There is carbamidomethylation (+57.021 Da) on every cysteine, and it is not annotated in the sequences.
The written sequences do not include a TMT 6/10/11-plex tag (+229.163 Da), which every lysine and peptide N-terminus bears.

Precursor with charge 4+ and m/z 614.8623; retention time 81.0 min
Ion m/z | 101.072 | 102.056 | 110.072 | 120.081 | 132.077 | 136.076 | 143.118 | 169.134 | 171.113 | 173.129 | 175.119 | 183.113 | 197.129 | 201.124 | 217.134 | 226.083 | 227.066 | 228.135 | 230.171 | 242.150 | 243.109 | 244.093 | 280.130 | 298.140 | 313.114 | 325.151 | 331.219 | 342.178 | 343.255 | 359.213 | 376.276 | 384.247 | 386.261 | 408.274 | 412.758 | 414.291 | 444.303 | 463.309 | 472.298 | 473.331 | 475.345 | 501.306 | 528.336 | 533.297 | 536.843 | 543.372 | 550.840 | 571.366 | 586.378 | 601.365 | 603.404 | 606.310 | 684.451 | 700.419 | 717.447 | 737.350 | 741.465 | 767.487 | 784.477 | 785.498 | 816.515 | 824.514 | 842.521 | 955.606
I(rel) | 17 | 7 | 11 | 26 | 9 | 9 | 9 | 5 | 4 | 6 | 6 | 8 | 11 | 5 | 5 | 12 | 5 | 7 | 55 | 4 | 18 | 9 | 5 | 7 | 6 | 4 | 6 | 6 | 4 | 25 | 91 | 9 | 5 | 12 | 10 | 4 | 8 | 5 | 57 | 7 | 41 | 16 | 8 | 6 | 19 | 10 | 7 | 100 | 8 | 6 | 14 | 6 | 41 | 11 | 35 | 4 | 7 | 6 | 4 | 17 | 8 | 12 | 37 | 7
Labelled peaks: 376.276: y1 +K, 475.345: y2 +V, 603.404: y3 +Q, 717.447: y4 +N, 816.515: y5 +V, 359.213: b1 +E, 472.298: b2 +L, 571.366: b3 +V, 684.451: b4 +L, 785.498: b5 +T, 842.521: b6 +G, 955.606: b7 +L, 586.378: y3-NH3, 700.419: y4-NH3, 767.487: b5-H2O, 824.514: b6-H2O, 331.219: a1, 444.303: a2, 543.372: a3, 143.118: int. GL-CO, 171.113: int. GL, 173.129: int. SL-CO, 183.113: int. SL-H2O, 201.124: int. SL, 228.135: int. LN, 242.150: int. LQ, 243.109: int. NQ, 244.093: int. QD, 342.178: int. NQV, 101.072: imm Q, 102.056: imm E, 230.171: intact tag
Best hit: ELVLTGLQDSLNQVNQVK
ID confidence: 0.99
Mods: only the fixed ones
Formula: C102[13C]8H188N26[15N]2O34
Calculated monoisotopic mass: 2455.4052 Da
Error: +6.1 ppm
Bonds covered: 12 of 17
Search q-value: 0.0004
Protein: CAP-Gly domain-containing linker protein 1 (Clip1, Q922J3)
Residues: 782-799
Precursor neutral mass: 2455.420 Da

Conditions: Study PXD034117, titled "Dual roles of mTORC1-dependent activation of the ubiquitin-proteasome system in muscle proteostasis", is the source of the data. The analysed material came from Mus musculus. Conditions of this sample: material: skeletal muscle. Peptides were generated by digestion with trypsin. Mass spectrometer: Q Exactive HF.